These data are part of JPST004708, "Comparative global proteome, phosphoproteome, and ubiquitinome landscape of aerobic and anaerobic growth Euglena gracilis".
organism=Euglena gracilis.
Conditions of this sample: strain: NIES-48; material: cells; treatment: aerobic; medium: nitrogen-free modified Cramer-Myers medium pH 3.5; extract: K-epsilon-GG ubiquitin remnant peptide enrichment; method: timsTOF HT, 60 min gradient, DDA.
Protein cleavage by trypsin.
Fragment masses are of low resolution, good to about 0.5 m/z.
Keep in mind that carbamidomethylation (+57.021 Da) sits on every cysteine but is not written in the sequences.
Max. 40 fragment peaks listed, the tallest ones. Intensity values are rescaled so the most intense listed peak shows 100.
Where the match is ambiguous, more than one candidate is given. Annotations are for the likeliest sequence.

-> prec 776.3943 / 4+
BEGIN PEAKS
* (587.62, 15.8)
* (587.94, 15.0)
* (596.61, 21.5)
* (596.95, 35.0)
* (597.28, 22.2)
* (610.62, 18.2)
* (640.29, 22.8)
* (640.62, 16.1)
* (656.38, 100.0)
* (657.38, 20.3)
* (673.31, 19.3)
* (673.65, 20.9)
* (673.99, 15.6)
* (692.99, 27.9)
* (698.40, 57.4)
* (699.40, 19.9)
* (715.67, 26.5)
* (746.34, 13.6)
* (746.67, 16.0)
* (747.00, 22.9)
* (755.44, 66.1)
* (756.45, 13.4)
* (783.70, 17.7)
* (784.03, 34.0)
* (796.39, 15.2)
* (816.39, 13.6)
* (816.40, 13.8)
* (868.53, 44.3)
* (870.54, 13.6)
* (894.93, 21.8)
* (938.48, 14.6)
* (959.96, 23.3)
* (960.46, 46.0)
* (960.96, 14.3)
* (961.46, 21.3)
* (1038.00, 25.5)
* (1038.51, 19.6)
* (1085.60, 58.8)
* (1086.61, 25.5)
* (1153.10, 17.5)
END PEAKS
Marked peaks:
mz,ion
656.38,y6
755.44,y7
1085.60,y10
868.53,y8 or y15^2
1086.61,y10+i
1038.00,b18^2
959.96,b16^2
657.38,y6+i
746.67,y13^2
816.39,b7-NH3 or b21^3
756.45,y7+i
Potential peptides: {"MRVAEVFHGRLAMLCM[Oxidation]VGCIVPELLGK": 0.40, "MRVAEVFHGRLAM[Oxidation]LCMVGCIVPELLGK": 0.35, "M[Oxidation]RVAEVFHGRLAMLCMVGCIVPELLGK": 0.10}
The peaks do not settle the modification site.
Neutral mass: 3101.548 Da